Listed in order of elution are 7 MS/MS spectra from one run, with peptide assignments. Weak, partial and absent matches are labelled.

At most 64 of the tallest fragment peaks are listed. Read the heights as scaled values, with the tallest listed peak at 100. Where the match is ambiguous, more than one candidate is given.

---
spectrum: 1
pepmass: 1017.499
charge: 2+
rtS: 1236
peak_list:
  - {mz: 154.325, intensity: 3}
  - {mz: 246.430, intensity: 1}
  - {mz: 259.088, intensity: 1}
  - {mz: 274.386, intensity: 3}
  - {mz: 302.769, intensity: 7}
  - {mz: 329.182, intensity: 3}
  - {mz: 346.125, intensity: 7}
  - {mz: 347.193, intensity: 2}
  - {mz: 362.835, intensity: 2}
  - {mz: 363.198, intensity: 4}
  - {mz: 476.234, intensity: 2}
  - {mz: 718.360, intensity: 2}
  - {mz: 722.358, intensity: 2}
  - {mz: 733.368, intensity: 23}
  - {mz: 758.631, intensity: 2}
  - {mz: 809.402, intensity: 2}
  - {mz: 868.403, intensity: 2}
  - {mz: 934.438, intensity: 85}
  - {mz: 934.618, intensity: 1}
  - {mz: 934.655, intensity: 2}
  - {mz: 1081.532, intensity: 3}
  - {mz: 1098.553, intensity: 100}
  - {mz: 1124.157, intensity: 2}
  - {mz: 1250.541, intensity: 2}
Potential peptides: unassigned

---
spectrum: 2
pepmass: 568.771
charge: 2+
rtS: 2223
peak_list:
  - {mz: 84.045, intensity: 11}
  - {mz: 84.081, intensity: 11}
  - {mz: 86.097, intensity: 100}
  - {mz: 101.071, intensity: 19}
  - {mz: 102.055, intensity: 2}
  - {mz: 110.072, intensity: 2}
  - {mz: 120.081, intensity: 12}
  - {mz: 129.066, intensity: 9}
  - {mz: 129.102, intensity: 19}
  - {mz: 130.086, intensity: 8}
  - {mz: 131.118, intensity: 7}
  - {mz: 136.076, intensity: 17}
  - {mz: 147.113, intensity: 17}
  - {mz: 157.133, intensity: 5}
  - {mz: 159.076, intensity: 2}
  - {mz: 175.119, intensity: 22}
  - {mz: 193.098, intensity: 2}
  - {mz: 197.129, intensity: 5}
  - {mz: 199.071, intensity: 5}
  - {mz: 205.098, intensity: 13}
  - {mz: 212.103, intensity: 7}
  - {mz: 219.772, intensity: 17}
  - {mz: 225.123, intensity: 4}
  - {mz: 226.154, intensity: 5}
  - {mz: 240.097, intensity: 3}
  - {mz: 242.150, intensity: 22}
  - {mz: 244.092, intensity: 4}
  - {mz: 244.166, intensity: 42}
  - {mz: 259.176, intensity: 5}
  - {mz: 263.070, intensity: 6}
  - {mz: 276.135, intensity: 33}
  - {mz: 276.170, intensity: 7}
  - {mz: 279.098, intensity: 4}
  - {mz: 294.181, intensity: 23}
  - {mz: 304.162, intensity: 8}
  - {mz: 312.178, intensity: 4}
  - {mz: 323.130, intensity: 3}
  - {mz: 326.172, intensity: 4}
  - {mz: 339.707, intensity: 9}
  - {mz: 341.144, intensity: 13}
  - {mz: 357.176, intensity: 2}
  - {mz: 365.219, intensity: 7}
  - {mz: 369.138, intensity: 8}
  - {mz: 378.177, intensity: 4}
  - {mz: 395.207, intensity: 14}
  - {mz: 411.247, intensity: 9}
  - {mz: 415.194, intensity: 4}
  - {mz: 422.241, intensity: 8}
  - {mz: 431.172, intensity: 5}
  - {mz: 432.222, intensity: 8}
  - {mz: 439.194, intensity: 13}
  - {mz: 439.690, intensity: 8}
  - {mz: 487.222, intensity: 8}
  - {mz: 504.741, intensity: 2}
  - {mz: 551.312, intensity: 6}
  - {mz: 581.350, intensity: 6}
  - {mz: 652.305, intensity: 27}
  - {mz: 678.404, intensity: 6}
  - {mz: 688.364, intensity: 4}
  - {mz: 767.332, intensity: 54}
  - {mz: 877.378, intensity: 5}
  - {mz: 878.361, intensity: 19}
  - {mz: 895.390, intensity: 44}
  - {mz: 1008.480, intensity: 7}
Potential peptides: unknown

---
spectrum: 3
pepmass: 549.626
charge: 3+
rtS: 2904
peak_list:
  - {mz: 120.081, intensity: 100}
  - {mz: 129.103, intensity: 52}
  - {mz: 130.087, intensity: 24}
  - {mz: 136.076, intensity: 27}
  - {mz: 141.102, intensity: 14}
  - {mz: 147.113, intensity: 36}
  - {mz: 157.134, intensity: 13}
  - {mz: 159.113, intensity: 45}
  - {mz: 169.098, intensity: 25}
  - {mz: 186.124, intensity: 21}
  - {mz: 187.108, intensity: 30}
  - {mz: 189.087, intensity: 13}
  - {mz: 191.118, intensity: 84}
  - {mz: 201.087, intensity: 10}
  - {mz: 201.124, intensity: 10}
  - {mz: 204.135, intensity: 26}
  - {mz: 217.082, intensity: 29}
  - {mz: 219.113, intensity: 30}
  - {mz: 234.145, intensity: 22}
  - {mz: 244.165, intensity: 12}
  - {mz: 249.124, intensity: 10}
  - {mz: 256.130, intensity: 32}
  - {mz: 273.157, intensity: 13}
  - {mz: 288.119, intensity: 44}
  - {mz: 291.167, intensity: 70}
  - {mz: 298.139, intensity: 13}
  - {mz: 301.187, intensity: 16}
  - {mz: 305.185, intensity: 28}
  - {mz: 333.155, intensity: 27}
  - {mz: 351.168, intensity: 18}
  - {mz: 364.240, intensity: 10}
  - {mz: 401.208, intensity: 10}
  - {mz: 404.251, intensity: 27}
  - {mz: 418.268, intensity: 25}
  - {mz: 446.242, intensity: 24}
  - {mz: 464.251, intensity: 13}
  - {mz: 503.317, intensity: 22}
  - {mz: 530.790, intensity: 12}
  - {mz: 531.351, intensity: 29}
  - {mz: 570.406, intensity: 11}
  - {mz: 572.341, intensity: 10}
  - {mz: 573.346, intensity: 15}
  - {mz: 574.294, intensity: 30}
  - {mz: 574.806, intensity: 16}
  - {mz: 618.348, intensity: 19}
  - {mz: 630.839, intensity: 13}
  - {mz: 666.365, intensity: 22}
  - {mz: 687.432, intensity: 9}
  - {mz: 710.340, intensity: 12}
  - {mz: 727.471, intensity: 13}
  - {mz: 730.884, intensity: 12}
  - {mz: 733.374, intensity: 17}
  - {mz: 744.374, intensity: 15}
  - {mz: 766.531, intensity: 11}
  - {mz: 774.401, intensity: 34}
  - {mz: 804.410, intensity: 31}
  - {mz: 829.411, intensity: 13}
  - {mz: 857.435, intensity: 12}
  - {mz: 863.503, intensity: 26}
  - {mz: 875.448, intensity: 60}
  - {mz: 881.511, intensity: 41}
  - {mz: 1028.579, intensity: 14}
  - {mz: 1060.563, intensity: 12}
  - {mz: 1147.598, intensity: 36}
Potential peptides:
  VSEAISK[+57.0215]AADDVISGK (prob. 0.90)
Modifications: carbamidomethylation on K7 | Cleavages seen: 15 of 15 | Protein: fumarate hydratase (Fum1, Q8SXM1)
Fragment matches: 291.167 y3 | 875.448 y9 | 129.103 y1-H2O | 159.113 a2 | 288.119 int(SEA) | 147.113 y1 | 1147.598 y11 | 774.401 y15^2 | 804.410 y8 | 187.108 b2 | 217.082 int(SE) | 404.251 y4 | 204.135 y2 | 169.098 b2-H2O | 130.087 y1-NH3 | 666.365 y13^2 | 503.317 y5 | 186.124 y2-H2O | 618.348 y6 | 733.374 y7 | 273.157 y3-H2O | 630.839 y12^2 | 298.139 b3-H2O | 189.087 int(SE-CO) | 730.884 y14^2 | 857.435 y9-H2O | 530.790 y10^2 | 1060.563 y10 | 201.124 int(IS) | 201.087 int(EA)

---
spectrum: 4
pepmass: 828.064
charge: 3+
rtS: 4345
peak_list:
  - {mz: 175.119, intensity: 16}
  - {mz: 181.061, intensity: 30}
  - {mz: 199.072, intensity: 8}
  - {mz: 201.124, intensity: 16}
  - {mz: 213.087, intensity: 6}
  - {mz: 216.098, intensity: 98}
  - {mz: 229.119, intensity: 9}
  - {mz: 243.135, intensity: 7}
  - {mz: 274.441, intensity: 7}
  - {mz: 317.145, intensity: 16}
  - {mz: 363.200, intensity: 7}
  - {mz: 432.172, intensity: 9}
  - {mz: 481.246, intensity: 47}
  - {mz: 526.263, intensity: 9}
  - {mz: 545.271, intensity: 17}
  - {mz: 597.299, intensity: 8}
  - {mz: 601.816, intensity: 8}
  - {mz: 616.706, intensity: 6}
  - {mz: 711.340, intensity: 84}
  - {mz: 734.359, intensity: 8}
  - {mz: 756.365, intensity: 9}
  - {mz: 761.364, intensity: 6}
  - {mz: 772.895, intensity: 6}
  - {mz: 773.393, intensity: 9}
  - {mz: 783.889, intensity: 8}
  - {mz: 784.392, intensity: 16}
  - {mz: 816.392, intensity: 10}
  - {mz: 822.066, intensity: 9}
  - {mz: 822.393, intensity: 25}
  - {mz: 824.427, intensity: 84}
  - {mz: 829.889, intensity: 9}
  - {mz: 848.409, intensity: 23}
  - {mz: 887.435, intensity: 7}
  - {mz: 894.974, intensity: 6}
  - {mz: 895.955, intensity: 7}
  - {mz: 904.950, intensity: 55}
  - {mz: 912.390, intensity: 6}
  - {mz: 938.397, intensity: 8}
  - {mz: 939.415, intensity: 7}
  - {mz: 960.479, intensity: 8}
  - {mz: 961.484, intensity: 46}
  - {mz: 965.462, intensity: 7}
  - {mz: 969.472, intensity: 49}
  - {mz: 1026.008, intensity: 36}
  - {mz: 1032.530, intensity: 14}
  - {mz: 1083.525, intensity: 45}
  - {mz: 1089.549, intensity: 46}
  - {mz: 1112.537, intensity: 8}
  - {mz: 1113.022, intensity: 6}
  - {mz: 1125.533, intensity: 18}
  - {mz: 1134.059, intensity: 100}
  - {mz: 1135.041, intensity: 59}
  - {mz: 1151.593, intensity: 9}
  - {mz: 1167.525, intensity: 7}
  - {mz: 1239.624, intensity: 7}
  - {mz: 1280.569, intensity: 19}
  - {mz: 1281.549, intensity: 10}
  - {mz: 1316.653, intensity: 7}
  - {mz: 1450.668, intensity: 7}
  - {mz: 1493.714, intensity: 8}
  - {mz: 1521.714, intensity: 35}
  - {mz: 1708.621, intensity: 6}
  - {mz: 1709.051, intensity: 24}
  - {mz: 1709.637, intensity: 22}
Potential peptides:
  SQTDLELEVENLGAHLNAYTSR + a sodium ion in place of a proton (+21.982 Da) (site open) (prob. 0.90)
Protein: Mitochondrial-processing peptidase subunit beta (UQCR-C1, Q9VFF0)
Fragment matches: 1134.059 y20^2 | 216.098 b2 | 711.340 y6 | 824.427 y7 | 904.950 y16^2 | 969.472 y17^2 | 481.246 y8^2 | 1089.549 y10 | 961.484 y8 | 1083.525 y19^2 | 1026.008 y18^2 | 1521.714 b14 | 822.393 prec-NH3^3 | 848.409 y15^2 | 1280.569 b11 | 1125.533 y20-NH3^2 | 545.271 y10^2 | 317.145 b3 | 175.119 y1 | 201.124 int(DL-CO) | 1032.530 y9 | 229.119 int(DL) | 526.263 y4 | 756.365 y20^3 | 829.889 b15^2 | 822.066 prec-H2O^3 | 432.172 b4 | 783.889 y14^2 | 734.359 y13^2 | 1493.714 a14 | 199.072 b2-NH3 | 597.299 y5 | 601.816 y11^2 | 960.479 y17-H2O^2 | 243.135 int(LE) | 1450.668 b13 | 363.200 y3 | 895.955 y16-H2O^2

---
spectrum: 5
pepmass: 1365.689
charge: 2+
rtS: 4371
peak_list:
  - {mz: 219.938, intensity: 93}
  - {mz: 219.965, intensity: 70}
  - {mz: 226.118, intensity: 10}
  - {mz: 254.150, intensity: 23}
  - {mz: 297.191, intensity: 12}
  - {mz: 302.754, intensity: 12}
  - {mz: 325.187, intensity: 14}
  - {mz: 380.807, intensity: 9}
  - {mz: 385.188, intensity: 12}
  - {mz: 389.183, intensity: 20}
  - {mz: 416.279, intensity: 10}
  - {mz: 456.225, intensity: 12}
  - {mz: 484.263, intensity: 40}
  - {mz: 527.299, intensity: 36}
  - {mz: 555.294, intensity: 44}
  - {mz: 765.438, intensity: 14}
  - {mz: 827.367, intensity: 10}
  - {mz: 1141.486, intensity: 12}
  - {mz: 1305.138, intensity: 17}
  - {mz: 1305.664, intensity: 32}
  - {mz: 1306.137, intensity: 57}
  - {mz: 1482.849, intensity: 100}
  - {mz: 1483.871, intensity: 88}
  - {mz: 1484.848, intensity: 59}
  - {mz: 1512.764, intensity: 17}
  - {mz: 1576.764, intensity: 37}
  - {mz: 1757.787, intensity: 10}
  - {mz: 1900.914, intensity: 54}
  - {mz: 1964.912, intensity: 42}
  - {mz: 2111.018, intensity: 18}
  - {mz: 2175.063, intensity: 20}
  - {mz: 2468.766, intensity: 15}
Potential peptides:
  APGVMVPIPQYPLYSATISEYGM[+15.9949]TK at M+1 (prob. 0.85)
  another sequence or form (prob. 0.15)
Modifications: oxidation on M23 | Cleavages seen: 6 of 24 | Protein: alanine transaminase (Alat, Q9VYD9)
Fragment matches: 555.294 b6 | 1964.912 y17 | 1576.764 y14 | 527.299 a6 | 2175.063 y19 | 1512.764 y14-CH4SO | 325.187 b4 | 765.438 b8 | 297.191 a4 | 456.225 b5 | 226.118 b3

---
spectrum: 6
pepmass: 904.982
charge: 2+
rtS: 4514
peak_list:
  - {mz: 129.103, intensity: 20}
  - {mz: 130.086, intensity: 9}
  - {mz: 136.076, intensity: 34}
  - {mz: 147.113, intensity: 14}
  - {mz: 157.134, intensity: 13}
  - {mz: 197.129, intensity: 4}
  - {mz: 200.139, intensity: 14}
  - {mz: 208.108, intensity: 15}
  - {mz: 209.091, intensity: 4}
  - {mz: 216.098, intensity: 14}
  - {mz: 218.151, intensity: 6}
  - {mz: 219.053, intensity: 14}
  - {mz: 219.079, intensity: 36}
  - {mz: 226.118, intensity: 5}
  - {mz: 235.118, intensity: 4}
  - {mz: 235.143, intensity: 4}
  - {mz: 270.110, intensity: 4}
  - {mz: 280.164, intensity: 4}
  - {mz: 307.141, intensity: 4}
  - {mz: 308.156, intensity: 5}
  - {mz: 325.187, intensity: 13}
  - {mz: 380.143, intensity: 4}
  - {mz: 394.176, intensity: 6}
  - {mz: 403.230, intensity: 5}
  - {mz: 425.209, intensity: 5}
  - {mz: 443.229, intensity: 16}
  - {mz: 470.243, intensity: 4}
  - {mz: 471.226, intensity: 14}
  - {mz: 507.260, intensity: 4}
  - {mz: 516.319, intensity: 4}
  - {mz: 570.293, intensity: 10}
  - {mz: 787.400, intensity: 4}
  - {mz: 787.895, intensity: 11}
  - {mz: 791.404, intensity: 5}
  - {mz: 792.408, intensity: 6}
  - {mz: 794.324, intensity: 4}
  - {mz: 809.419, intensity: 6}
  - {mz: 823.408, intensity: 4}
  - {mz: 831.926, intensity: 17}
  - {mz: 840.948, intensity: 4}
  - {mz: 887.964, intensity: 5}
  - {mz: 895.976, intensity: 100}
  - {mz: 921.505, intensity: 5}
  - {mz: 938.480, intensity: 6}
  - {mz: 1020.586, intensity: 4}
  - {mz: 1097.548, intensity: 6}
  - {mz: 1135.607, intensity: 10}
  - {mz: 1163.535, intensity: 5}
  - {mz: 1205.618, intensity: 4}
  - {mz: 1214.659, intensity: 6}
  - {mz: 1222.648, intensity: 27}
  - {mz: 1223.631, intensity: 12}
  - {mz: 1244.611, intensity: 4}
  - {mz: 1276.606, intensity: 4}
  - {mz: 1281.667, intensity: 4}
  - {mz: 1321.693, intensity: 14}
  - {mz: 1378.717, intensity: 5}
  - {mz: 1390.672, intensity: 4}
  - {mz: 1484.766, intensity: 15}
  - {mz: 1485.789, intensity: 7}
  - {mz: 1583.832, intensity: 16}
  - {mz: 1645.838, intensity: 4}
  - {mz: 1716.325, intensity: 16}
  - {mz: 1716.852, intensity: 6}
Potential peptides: no peptide assigned

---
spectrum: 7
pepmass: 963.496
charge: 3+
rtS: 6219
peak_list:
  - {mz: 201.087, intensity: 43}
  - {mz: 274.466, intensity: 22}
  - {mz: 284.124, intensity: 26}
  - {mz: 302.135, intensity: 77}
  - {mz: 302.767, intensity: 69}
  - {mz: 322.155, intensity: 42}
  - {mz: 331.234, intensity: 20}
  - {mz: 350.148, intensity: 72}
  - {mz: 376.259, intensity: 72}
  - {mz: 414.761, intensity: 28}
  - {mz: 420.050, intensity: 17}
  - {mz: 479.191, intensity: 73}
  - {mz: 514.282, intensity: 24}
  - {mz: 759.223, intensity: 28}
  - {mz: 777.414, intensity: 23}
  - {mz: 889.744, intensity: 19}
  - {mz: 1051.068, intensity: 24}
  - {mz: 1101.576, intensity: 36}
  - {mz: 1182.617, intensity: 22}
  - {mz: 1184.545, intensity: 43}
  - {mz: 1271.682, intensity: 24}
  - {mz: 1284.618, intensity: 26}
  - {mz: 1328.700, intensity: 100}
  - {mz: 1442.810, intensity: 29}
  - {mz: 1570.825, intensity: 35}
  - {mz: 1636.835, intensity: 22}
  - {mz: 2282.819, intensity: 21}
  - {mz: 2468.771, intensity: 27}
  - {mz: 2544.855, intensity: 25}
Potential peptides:
  AETMQNIESTIVELGGIFQQLAHMVK at M+1 (prob. 0.85)
  another sequence or form (prob. 0.15)
Modifications: none | Cleavages seen: 7 of 25 | Protein: Syntaxin-5 (Syx5, Q24509)
Fragment matches: 1328.700 y12 | 302.135 b3 | 201.087 b2 | 1101.576 y9 | 1570.825 y14 | 284.124 b3-H2O | 1271.682 y11 | 514.282 y4 | 777.414 y14-NH3^2

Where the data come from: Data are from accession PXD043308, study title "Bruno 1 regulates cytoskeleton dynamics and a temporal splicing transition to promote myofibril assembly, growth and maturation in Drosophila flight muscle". The material is from Drosophila melanogaster. Sample details: material: flight muscle. Protease used: trypsin. Measured on Q Exactive HF (HCD).